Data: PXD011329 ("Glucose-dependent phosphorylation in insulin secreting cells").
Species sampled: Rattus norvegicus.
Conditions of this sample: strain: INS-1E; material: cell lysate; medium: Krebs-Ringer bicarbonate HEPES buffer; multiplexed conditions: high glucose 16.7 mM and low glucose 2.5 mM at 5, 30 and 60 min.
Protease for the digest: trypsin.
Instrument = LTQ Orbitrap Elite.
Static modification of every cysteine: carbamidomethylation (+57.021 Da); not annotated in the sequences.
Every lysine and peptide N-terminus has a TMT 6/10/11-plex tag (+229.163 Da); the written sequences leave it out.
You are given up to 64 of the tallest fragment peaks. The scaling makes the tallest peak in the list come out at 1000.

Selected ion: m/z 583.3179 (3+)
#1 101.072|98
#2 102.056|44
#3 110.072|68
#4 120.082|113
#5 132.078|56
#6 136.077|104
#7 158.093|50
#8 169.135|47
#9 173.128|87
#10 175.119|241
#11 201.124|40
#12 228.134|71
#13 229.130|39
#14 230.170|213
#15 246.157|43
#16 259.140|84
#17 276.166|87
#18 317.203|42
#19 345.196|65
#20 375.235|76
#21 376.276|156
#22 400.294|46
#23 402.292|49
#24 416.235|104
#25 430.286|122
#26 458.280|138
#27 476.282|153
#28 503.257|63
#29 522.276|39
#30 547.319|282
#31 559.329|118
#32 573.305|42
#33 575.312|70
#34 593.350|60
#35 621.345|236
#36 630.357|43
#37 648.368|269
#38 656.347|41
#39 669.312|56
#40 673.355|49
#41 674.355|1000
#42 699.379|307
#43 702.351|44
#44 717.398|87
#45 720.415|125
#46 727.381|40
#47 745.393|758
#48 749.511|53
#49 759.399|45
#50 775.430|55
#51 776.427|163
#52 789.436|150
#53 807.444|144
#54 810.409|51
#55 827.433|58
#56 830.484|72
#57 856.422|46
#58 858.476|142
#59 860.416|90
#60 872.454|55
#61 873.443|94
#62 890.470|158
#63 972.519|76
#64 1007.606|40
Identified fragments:
mz,ion
175.119,y1 +R
276.166,y2 +T
375.235,y3 +V
476.282,y4 +T
547.319,y5 +A
648.368,y6 +T
776.427,y7 +Q
890.470,y8 +N
317.203,b1 +S
430.286,b2 +L
559.329,b3 +E
674.355,b4 +D
745.393,b5 +A
858.476,b6 +L
972.519,b7 +N
158.093,y1-NH3
259.140,y2-NH3
630.357,y6-H2O
759.399,y7-NH3
872.454,y8-H2O
873.443,y8-NH3
656.347,b4-H2O
727.381,b5-H2O
402.292,a2
717.398,a5
830.484,a6
173.128,int. TV-CO
201.124,int. TV
228.134,int. LN
101.072,immonium Q
102.056,immonium E
230.170,intact tag
Ranked matches:
1. SLEDALNQTATVTR | 99%
Modifications: only the fixed ones; Molecular formula: C70[13C]4H127N20[15N]O27; Theoretical neutral mass: 1746.9315 Da; Precursor error: +0.2 ppm; Intensity explained: 64%; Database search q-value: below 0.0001; Protein: MICOS complex subunit Mic60 (Immt, Q3KR86); Species: Rattus norvegicus; Measured neutral mass: 1746.932 Da